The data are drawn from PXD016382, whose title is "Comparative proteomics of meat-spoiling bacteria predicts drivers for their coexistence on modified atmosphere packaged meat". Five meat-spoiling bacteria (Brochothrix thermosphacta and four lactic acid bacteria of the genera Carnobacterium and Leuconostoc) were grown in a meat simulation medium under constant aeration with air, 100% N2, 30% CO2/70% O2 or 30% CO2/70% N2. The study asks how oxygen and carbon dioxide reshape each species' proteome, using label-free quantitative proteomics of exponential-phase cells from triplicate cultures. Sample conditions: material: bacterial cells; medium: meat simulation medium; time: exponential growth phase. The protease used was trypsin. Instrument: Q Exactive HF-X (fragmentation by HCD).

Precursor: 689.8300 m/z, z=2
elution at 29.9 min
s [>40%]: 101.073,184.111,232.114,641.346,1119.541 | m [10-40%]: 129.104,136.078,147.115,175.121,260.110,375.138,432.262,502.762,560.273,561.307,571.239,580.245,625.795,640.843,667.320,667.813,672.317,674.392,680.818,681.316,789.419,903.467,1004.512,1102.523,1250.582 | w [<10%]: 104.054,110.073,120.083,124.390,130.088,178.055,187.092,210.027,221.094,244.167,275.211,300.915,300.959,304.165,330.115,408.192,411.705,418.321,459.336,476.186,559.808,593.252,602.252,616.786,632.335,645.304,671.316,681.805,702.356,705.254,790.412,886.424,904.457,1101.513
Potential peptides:
  (cam)-AMDTNDIEKER [favoured]
Fragment matches: 175.121 [y1] | 304.165 [y2] | 432.262 [y3] | 561.307 [y4] | 674.392 [y5] | 789.419 [y6] | 903.467 [y7] | 1004.512 [y8] | 502.762 [y8^2] | 1119.541 [y9] | 560.273 [y9^2] | 1250.582 [y10] | 625.795 [y10^2] | 260.110 [b2] | 375.138 [b3] | 476.186 [b4] | 705.254 [b6] | 1102.523 [y9-NH3] | 616.786 [y10-H2O^2] | 101.073 [a1] | 232.114 [a2] | 680.818 [precursor-H2O^2] | 681.316 [precursor-NH3^2] | 104.054 [M immonium]